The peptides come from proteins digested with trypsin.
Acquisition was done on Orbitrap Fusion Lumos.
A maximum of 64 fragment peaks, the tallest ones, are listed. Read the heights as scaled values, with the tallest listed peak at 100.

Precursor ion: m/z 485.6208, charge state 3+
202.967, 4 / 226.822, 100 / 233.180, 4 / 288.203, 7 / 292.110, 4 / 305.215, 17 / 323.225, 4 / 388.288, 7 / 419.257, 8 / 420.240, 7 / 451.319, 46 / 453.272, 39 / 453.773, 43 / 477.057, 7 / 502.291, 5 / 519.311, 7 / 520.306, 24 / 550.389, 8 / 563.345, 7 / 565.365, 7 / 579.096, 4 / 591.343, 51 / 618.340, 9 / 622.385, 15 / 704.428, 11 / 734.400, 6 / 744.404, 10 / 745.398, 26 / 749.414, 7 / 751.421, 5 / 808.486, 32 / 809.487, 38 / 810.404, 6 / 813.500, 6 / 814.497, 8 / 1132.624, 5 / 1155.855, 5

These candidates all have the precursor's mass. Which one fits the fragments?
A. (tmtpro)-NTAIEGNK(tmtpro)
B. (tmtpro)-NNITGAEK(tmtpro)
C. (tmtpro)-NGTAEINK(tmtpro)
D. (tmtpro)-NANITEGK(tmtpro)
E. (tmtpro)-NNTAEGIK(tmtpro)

Answer: A
The number of matched b and y ions is 8 for A, 2 for B, 3 for C, 2 for D and 2 for E.

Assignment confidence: 0.99
Assignments: 591.343 = b3; 451.319 = y1; 520.306 = b2; 305.215 = intact tag; 622.385 = y3; 704.428 = b4; 419.257 = b1; 563.345 = a3; 565.365 = y2; 734.400 = y4-NH3; 502.291 = b2-H2O; 751.421 = y4